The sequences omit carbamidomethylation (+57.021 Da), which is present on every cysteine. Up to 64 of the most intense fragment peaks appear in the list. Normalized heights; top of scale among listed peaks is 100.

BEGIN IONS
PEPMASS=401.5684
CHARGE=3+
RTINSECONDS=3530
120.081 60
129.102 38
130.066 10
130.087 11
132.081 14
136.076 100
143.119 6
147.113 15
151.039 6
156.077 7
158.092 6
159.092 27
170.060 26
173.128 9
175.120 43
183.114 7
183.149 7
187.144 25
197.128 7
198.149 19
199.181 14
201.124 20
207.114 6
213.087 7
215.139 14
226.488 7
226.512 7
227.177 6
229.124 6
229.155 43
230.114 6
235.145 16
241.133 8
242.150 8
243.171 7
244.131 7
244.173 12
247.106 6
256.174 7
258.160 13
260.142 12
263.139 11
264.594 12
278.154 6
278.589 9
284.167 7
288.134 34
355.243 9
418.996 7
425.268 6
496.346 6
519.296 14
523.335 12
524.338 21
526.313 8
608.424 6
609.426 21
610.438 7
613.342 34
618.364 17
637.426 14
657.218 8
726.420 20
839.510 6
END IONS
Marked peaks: y1 at 175.120 | y3 at 425.268 | y4 at 526.313 | y5 at 613.342 | y6 at 726.420 | y7 at 839.510 | b2 at 263.139 | y1-NH3 at 158.092 | a2 at 235.145 | immonium Y at 136.076
Assignment: VYTLISTLHR
Assignment confidence: confident
Modified residues: none
Error: +1.2 ppm
Cleavages seen: 7 of 9
Precursor neutral mass: 1201.683 Da

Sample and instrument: The sample analysed here came from Sporothrix sp. Extracellular vesicles were isolated from two sporotrichosis agents, Sporothrix brasiliensis and Sporothrix schenckii, grown on solid medium, and their protein cargo was characterised by label-free proteomics to find shared and species-specific components. Three biological replicates per species were run, mostly in technical duplicate. Digestion of the proteins employed trypsin. Acquisition details: instrument Orbitrap Exploris 480, fragmentation HCD.